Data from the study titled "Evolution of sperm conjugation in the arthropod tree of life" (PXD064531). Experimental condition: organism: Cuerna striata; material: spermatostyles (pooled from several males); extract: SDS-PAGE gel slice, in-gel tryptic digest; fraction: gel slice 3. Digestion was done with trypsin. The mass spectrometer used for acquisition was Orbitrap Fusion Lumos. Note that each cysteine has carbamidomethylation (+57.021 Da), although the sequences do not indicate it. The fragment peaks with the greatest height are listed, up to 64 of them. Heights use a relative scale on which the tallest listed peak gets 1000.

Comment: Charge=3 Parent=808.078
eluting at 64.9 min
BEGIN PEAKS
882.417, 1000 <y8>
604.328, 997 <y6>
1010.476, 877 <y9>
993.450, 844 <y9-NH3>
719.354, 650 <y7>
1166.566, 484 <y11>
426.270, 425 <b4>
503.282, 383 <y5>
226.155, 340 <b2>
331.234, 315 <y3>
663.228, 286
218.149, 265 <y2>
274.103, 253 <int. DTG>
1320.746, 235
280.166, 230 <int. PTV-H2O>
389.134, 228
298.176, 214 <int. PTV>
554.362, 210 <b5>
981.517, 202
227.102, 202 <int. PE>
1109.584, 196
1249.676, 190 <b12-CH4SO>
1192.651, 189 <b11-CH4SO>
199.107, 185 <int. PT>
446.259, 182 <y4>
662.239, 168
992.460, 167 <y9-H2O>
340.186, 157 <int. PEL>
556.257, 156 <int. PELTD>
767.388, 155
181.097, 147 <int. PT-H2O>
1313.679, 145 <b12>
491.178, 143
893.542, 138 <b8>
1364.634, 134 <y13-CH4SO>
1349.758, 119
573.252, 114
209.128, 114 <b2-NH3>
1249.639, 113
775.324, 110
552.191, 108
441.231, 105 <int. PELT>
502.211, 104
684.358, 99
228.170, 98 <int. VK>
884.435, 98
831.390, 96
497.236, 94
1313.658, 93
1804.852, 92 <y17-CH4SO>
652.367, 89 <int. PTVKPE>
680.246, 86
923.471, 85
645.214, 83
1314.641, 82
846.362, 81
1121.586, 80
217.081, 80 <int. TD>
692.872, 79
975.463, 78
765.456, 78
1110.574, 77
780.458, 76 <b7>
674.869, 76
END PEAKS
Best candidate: KPTVKPELTDM(+15.99)GVQYDTGDLAK
Match probability: 0.99
Modifications: oxidation on M11
Calculated monoisotopic mass: 2421.2097 Da
Backbone bonds with an ion: 15 of 21
Precursor neutral mass: 2421.212 Da
Order not fixed by the main ion series: K1-P2, T3-V4, P6-E7, T9-M11, A21-K22